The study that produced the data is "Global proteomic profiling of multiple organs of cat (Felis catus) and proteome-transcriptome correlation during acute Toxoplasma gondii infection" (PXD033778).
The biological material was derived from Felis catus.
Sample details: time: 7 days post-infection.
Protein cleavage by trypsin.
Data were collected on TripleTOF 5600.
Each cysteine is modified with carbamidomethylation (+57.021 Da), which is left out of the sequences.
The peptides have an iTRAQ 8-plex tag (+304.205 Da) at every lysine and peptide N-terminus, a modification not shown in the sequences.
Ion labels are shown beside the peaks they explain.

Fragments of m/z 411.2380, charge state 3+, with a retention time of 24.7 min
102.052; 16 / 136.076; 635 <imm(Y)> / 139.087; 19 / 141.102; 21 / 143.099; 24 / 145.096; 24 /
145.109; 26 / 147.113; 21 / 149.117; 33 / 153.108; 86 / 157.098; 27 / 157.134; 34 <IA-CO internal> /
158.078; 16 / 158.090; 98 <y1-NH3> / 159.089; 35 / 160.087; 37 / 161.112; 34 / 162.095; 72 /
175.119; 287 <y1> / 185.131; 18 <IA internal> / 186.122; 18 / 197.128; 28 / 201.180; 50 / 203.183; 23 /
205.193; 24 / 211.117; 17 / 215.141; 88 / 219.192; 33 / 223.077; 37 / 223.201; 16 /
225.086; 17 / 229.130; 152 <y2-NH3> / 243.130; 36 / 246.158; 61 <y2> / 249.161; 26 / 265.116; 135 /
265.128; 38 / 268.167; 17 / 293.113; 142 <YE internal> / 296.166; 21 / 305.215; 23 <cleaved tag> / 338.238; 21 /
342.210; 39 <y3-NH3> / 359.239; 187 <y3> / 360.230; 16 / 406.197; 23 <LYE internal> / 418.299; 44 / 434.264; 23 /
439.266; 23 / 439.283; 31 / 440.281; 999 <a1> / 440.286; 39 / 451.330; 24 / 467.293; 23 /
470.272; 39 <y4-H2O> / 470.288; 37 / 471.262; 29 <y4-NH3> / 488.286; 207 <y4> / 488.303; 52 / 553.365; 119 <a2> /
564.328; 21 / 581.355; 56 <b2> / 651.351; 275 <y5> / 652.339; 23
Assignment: YLYEIAR, 0.95; YIYEIAR, 0.05
Molecular formula: C51[13C]7H90N13[15N]O15
Calculated monoisotopic mass: 1230.6915 Da
Precursor mass error: +0.5 ppm
Residues the ladder does not order: Y1-L2